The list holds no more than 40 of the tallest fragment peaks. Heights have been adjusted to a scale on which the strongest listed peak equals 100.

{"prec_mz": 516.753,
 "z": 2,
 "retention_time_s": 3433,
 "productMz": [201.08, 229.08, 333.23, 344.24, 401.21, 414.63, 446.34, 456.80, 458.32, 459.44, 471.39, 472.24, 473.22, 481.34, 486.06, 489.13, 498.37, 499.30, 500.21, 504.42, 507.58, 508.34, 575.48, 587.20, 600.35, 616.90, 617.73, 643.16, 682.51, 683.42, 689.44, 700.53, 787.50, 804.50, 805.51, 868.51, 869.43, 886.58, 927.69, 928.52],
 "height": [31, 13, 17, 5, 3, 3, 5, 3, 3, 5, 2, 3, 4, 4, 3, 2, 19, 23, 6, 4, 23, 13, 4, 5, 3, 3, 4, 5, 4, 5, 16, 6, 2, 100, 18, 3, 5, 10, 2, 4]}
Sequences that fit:
#1 DLDNELWK, probability 0.99
PTMs: none
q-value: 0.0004
Protein match: Glutamine synthetase (SAMN02745229_04102, A0A1M6GJZ8)
Location: 249-256
Precursor neutral mass: 1031.491 Da
Residues the ladder does not order: none
What each peak is: 201.08 -> a2, 229.08 -> b2, 333.23 -> y2, 344.24 -> b3, 446.34 -> y3, 458.32 -> b4, 459.44 -> y7^2, 507.58 -> precursor-H2O^2, 575.48 -> y4, 587.20 -> b5, 682.51 -> b6-H2O, 683.42 -> b6-NH3, 689.44 -> y5, 700.53 -> b6, 787.50 -> y6-NH3, 804.50 -> y6, 805.51 -> y6 13C, 868.51 -> b7-H2O, 869.43 -> b7-NH3, 886.58 -> b7

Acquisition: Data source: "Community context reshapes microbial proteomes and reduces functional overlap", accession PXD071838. Proteins were proteolysed with trypsin. Spectra were acquired by CID fragmentation. Fragment masses are of low resolution, good to about 0.5 m/z.